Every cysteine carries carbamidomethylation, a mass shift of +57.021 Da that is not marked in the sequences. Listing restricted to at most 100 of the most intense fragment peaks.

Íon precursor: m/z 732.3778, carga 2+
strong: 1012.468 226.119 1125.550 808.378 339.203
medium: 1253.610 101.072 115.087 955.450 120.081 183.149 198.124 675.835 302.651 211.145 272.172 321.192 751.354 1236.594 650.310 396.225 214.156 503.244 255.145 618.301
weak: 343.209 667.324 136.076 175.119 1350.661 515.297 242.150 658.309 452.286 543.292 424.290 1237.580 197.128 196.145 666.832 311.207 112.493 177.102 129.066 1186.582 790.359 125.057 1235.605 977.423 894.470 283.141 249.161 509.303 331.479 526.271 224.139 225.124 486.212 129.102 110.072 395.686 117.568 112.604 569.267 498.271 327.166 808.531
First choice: IPQLGFGTFCAPR (high)
Modifications: only the fixed ones | Calculated monoisotopic mass: 1462.7391 Da | Mass error: +1.3 ppm | Share of listed intensity explained: 86% | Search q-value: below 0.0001 | Protein's organism: Echinococcus multilocularis | Observed mass: 1462.741 Da | Residues the ladder does not order: none
Annotated peaks:
| m/z | ion |
|---|---|
| 1012.47 | y9 |
| 226.12 | int. PQ |
| 1125.55 | y10 |
| 808.38 | y7 |
| 339.20 | b3 |
| 1253.61 | y11 |
| 101.07 | imm. Q |
| 955.45 | y8 |
| 120.08 | imm. F |
| 183.15 | a2 |
| 198.12 | int. PQ-CO |
| 675.84 | y12^2 |
| 211.15 | b2 |
| 272.17 | y2 |
| 321.19 | b3-H2O |
| 751.35 | y6 |
| 1236.59 | y11-NH3 |
| 650.31 | y5 |
| 396.23 | int. PQLG |
| 214.16 | int. QL-CO |
| 503.24 | y4 |
| 255.15 | y2-NH3 |
| 618.30 | y11-H2O^2 |
| 343.21 | y3 |
| 667.32 | y12-NH3^2 |
| 175.12 | y1 |
| 1350.66 | y12 |
| 242.15 | int. QL |
| 452.29 | b4 |
| 543.29 | int. PQLGF |
| 424.29 | a4 |
| 666.83 | y12-H2O^2 |
| 311.21 | a3 |
| 790.36 | y7-H2O |
| 1235.61 | y11-H2O |
| 509.30 | b5 |
| 486.21 | y4-NH3 |
| 395.69 | y7-H2O^2 |

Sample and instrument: Organism: Echinococcus multilocularis. Enzyme used for proteolysis: trypsin. The fragments were produced by HCD.